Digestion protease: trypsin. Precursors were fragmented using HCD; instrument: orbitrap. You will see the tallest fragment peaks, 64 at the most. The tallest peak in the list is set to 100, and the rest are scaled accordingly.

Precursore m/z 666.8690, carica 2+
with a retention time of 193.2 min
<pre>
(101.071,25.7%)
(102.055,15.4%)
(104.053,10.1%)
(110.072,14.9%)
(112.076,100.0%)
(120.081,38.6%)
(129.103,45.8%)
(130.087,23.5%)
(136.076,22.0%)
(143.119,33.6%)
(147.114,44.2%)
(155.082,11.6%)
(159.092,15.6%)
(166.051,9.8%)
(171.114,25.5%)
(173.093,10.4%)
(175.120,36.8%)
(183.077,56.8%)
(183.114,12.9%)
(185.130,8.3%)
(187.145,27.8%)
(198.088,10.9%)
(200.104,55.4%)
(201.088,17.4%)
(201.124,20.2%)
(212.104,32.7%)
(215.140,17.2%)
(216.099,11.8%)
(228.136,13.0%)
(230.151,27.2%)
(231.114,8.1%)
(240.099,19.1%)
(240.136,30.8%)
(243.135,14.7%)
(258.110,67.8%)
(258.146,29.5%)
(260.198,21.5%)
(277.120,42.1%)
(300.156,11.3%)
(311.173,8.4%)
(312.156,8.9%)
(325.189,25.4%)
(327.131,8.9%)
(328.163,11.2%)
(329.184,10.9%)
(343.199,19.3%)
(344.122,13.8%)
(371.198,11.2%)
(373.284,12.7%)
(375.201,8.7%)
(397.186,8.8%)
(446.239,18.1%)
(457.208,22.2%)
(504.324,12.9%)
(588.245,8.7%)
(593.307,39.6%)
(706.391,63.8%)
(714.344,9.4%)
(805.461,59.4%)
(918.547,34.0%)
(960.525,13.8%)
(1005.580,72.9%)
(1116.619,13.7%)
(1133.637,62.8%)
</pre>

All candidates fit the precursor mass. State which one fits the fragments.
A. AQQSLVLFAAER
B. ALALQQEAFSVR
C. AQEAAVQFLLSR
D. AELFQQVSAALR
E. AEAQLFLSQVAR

A, sequence AQQSLVLFAAER.

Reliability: 99%
Explained peaks: y1+ = 175.120; y3+ = 375.201; y4+ = 446.239; y5+ = 593.307; y6+ = 706.391; y7+ = 805.461; y8+ = 918.547; y9+ = 1005.580; y10+ = 1133.637; b2+ = 200.104; b3+ = 328.163; y10-NH3+ = 1116.619; b2-NH3+ = 183.077; b4-H2O+ = 397.186; int(QSL-H2O) = 311.173; int(QSL) = 329.184; Imm-Q = 101.071; Imm-E = 102.055; Imm-F = 120.081